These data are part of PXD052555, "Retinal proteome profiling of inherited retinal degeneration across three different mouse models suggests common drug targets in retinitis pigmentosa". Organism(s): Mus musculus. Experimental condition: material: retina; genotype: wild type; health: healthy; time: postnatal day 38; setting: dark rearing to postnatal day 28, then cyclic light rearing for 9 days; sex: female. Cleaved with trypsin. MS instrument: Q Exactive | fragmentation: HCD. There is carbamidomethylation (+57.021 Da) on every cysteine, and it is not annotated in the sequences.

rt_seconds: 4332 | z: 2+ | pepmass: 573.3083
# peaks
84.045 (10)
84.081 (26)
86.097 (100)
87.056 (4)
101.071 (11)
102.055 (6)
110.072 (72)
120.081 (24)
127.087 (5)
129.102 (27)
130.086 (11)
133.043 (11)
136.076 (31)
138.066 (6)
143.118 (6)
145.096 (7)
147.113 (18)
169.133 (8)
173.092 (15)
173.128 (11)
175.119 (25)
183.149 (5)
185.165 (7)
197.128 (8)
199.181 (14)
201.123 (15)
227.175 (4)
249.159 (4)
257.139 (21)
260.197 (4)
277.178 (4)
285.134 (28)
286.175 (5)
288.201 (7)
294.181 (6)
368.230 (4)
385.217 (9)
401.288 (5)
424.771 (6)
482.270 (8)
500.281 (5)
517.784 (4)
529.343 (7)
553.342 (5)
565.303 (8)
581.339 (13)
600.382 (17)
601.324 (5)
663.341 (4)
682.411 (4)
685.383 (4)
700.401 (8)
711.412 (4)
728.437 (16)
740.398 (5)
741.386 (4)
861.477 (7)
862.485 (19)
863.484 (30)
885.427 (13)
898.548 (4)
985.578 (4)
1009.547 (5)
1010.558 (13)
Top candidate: CSGLQAQILR
Confidence: secure, 99%
Mods: only the fixed ones
Chemical formula: C47H84N16O15S
Intensity explained: 27%
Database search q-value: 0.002
From protein: MICOS complex subunit Mic25 (Chchd6, Q91VN4)
Species: Mus musculus
Specificity: one end was not made by the enzyme
Peak identities:
- y1, 175.119
- y2, 288.201
- y3, 401.288
- y4, 529.343
- y5, 600.382
- y6, 728.437
- y8, 898.548
- y9, 985.578
- y6-NH3, 711.412
- a1, 133.043
- imm Q-NH3, 84.045
- imm L/I, 86.097
- imm Q, 101.071